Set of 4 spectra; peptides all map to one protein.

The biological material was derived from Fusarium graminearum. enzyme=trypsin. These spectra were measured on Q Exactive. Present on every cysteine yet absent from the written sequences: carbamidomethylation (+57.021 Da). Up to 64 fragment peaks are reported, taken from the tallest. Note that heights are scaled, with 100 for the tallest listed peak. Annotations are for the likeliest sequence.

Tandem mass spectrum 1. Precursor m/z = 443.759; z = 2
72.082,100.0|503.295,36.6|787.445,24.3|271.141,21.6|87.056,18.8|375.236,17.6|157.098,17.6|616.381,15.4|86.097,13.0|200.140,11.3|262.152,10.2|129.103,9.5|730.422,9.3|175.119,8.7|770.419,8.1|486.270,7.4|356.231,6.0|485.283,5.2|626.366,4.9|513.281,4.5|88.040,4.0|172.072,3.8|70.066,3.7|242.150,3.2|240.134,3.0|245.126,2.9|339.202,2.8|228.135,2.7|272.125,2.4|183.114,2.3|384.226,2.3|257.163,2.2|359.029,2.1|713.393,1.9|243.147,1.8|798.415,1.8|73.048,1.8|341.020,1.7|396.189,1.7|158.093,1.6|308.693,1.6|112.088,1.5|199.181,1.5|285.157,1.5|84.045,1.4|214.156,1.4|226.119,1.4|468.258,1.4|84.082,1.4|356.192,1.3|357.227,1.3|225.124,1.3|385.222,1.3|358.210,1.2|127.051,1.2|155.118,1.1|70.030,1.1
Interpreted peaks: 175.119 y1; 262.152 y2; 375.236 y3; 503.295 y4; 616.381 y5; 308.693 y5++; 730.422 y6; 787.445 y7; 157.098 b2; 271.141 b3; 384.226 b4; 158.093 y1-NH3; 245.126 y2-NH3; 357.227 y3-H2O; 358.210 y3-NH3; 485.283 y4-H2O; 486.270 y4-NH3; 713.393 y6-NH3; 770.419 y7-NH3; 385.222 y7-H2O++; 129.103 a2; 243.147 a3; 356.231 a4; 172.072 int GN; 200.140 int NI-CO; 214.156 int IQ-CO; 228.135 int NI; 242.150 int IQ; 285.157 int GNI; 356.192 int NIQ; 72.082 imm(V); 84.045 imm(Q-NH3); 86.097 imm(L/I); 87.056 imm(N); 112.088 imm(R-NH3)
Peptide: VGNIQLSR (confidence 99%)

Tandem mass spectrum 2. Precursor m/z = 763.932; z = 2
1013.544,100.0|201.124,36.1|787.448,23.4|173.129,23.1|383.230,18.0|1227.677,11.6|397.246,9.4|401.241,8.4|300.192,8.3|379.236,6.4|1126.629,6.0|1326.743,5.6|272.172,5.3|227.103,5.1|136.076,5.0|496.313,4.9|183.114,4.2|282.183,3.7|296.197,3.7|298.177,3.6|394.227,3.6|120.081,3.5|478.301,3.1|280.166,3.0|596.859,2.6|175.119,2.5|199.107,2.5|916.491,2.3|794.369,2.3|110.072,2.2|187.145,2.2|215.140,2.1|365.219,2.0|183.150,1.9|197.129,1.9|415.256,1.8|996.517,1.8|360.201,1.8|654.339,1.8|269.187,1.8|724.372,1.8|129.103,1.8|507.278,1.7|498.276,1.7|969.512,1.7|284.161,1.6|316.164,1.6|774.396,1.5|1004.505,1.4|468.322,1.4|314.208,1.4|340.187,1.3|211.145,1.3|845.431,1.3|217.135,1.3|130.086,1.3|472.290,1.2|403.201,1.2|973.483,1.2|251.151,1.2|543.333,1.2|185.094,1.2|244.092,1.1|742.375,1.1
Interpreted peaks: 175.119 y1; 272.172 y2; 472.290 y4; 787.448 y7; 394.227 y7++; 916.491 y8; 1013.544 y9; 507.278 y9++; 1126.629 y10; 1227.677 y11; 1326.743 y12; 201.124 b2; 300.192 b3; 401.241 b4; 996.517 y9-NH3; 498.276 y9-H2O++; 183.114 b2-H2O; 282.183 b3-H2O; 383.230 b4-H2O; 496.313 b5-H2O; 173.129 a2; 183.150 int LP-CO; 187.145 int TL-CO; 197.129 int TL-H2O; 199.107 int PE-CO; 211.145 int LP; 215.140 int TL; 227.103 int PE; 280.166 int SIP-H2O; 296.197 int VTL-H2O; 298.177 int SIP; 314.208 int VTL; 316.164 int PFA; 340.187 int LPE; 403.201 int PFAS; 120.081 imm(F)
Peptide: TVVTLPEPFASIPR (confidence 99%)

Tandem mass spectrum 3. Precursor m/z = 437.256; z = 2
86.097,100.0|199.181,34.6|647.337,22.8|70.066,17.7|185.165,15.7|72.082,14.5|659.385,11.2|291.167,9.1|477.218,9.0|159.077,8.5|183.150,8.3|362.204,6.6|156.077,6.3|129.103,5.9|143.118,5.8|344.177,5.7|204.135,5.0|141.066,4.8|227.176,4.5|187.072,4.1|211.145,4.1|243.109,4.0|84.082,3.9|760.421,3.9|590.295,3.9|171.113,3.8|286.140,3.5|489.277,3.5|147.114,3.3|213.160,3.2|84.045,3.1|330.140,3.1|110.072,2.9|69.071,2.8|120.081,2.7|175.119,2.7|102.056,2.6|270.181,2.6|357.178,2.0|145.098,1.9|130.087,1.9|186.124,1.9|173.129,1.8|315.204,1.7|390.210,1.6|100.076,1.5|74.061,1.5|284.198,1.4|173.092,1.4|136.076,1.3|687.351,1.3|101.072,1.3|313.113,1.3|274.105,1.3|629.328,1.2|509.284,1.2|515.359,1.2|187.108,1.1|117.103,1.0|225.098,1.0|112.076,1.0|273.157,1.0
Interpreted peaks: 147.114 y1; 204.135 y2; 291.167 y3; 362.204 y4; 647.337 y7; 760.421 y8; 227.176 b2; 284.198 b3; 129.103 y1-H2O; 130.087 y1-NH3; 186.124 y2-H2O; 187.108 y2-NH3; 273.157 y3-H2O; 173.092 y4-NH3++; 629.328 y7-H2O; 199.181 a2; 141.066 int AS-H2O; 143.118 int IG-CO; 159.077 int AS; 171.113 int IG; 187.072 int DA; 274.105 int DAS; 286.140 int GID; 357.178 int GIDA; 84.082 imm(K-NH3); 86.097 imm(L/I)
Peptide: IIGIDASGK (confidence 99%)

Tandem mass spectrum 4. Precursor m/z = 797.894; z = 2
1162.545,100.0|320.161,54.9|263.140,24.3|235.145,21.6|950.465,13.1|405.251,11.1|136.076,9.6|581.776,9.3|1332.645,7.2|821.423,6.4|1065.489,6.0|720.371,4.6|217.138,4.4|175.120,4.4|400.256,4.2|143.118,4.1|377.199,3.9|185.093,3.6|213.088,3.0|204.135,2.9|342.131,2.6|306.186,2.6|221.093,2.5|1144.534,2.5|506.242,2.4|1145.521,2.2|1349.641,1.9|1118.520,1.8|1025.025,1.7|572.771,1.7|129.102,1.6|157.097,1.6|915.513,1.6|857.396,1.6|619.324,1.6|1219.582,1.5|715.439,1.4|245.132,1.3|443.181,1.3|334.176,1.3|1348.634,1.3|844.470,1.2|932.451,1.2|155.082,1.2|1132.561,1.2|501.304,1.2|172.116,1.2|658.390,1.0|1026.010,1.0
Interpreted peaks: 175.120 y1; 377.199 y3; 506.242 y4; 619.324 y5; 720.371 y6; 821.423 y7; 950.465 y8; 1065.489 y9; 1162.545 y10; 581.776 y10++; 1332.645 y12; 263.140 b2; 320.161 b3; 932.451 y8-H2O; 1144.534 y10-H2O; 1145.521 y10-NH3; 572.771 y10-H2O++; 245.132 b2-H2O; 857.396 b8-H2O; 235.145 a2; 185.093 int PD-CO; 213.088 int PD; 221.093 int YG; 334.176 int YGI; 342.131 int PDE; 443.181 int PDET; 136.076 imm(Y)
Peptide: VYGIPDETTLEAMR (confidence 99%)

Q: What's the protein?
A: Tryptophan synthase beta chain-like PALP domain-containing protein (FUG_LOCUS89292, A0A4U9ET76, Gibberella zeae).

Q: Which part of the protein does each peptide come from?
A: TVVTLPEPFASIPR (2-15), VGNIQLSR (120-127), IIGIDASGK (231-239), VYGIPDETTLEAMR (280-293).

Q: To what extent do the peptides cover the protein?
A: 8%, that is 45 of 594 residues.